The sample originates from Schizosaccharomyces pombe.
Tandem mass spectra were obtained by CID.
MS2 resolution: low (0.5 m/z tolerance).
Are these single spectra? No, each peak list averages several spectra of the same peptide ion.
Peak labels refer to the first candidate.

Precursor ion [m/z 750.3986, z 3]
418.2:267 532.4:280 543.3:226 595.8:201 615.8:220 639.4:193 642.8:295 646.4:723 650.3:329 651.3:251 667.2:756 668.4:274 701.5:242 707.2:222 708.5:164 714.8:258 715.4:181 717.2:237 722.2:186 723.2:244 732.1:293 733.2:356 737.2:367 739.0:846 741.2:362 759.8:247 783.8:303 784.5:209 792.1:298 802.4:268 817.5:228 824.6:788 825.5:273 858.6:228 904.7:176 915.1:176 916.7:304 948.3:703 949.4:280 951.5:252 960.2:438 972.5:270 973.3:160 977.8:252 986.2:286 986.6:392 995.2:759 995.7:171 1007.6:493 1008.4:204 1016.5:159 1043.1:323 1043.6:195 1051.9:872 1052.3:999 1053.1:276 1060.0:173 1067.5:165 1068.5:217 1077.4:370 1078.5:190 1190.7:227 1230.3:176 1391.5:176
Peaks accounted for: 418.2 [y4] | 532.4 [y5] | 595.8 [b10++] | 639.4 [b11++] | 646.4 [y6] | 667.2 [b5] | 792.1 [y15++] | 802.4 [b14++] | 858.6 [y8] | 916.7 [b16++] | 948.3 [b8] | 949.4 [b8 isotope] | 960.2 [b17++] | 972.5 [y9] | 995.2 [y18++] | 1007.6 [b18-H2O++] | 1016.5 [b18++] | 1043.1 [b19-H2O++] | 1052.3 [b19++] | 1068.5 [y19++] | 1077.4 [b9] | 1078.5 [b9 isotope] | 1190.7 [b10] | 1391.5 [b12]
ID: LFYNEPAIELSNVINNSLAK, probability 99%
Modifications: none | Elemental formula: C102H161N25O32 | Intensity explained: 44% | Protein: Probable acetylornithine aminotransferase, mitochondrial (arg1, O74548) | Residues: 110-129 | Order taken from the database: Y3-E5, P6-I8, V13-I14